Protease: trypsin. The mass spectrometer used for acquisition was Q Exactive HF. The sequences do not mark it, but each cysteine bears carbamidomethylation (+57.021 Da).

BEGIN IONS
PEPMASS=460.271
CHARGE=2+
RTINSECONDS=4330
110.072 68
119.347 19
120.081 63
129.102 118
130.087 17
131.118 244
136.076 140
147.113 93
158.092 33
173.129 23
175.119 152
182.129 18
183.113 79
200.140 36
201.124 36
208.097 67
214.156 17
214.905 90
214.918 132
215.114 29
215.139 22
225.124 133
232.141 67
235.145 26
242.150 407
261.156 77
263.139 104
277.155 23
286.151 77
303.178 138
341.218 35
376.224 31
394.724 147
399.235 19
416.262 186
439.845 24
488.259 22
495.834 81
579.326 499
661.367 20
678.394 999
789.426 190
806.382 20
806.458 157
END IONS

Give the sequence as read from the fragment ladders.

The precursor m/z of 460.271 at charge 2+ translates to a neutral mass of 918.527 Da.

Here is the y series, read from the C-terminus and starting from water plus a proton (19.018):
y1 175.119: +156.101 = R
y2 232.141: +57.022 = G
y3 303.178: +71.037 = A
y4 416.262: +113.084 = L/I
y5 579.326: +163.064 = Y
y6 678.394: +99.068 = V
y7 806.458: +128.064 = Q
Last y ion to whole peptide (MH+): 113.08 = L/I

b series (read from the N-terminus; start 1.007, a proton):
b2 242.150: +241.143 = a mass that would fit L/I + Q
b3 341.218: +99.068 = V

Matched to IQVYLAGR, 918.529 Da calc. The mass differences alone cannot distinguish L from I.

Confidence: 0.99
Marked peaks:
ion	m/z
y6	678.394
y5	579.326
b2	242.150
y7-NH3	789.426
y4	416.262
y7	806.458
y1	175.119
immonium Y	136.076
y3	303.178
b2-NH3	225.124
internal VY	263.139
y3-NH3	286.151
y2	232.141
b3	341.218
y1-NH3	158.092
internal VYL	376.224
y2-NH3	215.114
internal VY-CO	235.145
internal YL	277.155
y6-NH3	661.367
y4-NH3	399.235
a2	214.156